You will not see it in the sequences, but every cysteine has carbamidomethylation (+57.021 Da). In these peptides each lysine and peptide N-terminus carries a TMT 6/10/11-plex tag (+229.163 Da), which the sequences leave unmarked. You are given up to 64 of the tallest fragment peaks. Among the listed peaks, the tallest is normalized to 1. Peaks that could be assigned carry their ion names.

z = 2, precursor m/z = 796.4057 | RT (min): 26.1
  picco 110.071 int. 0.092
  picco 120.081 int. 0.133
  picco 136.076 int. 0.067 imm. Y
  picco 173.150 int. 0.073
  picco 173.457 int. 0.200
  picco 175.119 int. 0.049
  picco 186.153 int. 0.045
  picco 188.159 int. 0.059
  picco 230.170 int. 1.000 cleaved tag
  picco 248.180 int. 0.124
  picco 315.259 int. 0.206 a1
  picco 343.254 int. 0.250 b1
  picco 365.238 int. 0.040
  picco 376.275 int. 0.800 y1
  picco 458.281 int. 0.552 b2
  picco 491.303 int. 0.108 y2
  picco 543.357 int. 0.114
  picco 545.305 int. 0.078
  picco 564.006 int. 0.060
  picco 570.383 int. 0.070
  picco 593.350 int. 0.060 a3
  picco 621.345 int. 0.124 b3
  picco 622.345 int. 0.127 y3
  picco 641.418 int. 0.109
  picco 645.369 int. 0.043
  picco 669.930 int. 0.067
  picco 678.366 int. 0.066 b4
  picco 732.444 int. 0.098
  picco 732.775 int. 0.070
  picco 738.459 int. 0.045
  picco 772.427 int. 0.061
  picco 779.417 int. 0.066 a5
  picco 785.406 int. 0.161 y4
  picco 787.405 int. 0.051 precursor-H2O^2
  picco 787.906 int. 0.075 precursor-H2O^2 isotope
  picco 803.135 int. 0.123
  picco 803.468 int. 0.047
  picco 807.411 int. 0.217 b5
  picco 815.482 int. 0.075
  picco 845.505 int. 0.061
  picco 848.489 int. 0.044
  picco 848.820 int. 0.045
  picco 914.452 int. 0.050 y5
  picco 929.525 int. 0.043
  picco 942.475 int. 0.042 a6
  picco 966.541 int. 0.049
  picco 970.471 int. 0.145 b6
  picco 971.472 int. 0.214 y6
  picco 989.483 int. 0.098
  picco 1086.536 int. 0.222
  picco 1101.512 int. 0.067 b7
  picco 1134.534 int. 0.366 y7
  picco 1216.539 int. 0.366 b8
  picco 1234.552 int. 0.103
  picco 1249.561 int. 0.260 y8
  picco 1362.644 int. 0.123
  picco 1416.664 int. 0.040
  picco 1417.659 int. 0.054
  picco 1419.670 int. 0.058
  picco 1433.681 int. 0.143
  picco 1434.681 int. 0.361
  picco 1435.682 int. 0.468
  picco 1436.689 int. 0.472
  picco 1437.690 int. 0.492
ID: IDYGEYMDK (prob. 99%)
Modified residues: only the fixed ones
Matched intensity: 53%
Backbone bonds with an ion: 8 of 8
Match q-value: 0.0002
Taxon: Homo sapiens
Stretches of unproven order: none

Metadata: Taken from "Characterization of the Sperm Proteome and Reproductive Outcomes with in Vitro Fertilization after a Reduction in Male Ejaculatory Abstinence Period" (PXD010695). The sample was sourced from Homo sapiens. The sample: material: sperm from semen; clinical group: normal. The digestion used trypsin. MS2 spectra: HCD, acquired on Orbitrap Fusion.